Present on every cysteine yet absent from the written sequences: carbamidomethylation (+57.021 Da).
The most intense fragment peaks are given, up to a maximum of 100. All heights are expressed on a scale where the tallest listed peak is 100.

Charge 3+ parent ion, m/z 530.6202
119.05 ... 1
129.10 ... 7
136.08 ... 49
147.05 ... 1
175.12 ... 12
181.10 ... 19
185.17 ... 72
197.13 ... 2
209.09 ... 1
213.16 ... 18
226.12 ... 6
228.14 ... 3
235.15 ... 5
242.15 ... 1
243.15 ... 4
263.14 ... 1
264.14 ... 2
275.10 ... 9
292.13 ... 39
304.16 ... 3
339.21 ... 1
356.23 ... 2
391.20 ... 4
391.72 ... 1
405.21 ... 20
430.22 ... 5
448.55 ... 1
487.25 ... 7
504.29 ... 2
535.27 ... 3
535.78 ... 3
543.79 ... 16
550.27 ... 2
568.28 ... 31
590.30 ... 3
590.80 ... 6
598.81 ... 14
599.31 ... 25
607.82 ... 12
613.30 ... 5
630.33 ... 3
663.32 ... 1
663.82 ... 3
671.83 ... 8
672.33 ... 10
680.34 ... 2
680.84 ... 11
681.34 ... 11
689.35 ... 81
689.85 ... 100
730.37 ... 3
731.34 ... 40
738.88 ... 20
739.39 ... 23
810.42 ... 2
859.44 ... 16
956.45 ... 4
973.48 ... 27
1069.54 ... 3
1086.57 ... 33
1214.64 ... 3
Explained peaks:
y_1: 175.12
y_2: 304.16
y_3: 405.21
y_4: 568.28
y_5: 731.34
y_6: 859.44
y_6(2+): 430.22
y_7: 973.48
y_7(2+): 487.25
y_8: 1086.57
y_8(2+): 543.79
y_9(2+): 607.82
y_10(2+): 689.35
y_11(2+): 738.88
b_2: 213.16
b_4: 504.29
y_4-18: 550.27
y_7-17: 956.45
y_8-17: 1069.54
y_8-17(2+): 535.27
y_9-18(2+): 598.81
y_9-17(2+): 599.31
y_10-18(2+): 680.34
y_10-17(2+): 680.84
y_11-17(2+): 730.37
a_2: 185.17
internal-LN: 228.14
internal-VY-28: 235.15
internal-QL: 242.15
internal-NK: 243.15
internal-VY: 263.14
internal-YQ-28: 264.14
internal-YQ: 292.13
internal-LNK: 356.23
internal-VYQ: 391.20
imm. Y: 136.08
y_8-17(2+) 13C: 535.78
y_10-17(2+) 13C: 681.34
y_10(2+) 13C: 689.85
y_11(2+) 13C: 739.39
What it could be:
1) LVYQLNKYYTER (99%)
Modifications: none
Molecular formula: C74H112N18O21
Protein match: Protein mab-21-like 2 (MAB21L2, Q9Y586)
Organism: Homo sapiens
Precursor neutral mass: 1588.839 Da
Order taken from the database: none

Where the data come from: The biological material was derived from Homo sapiens. Cleavage enzyme: trypsin. These are HCD spectra.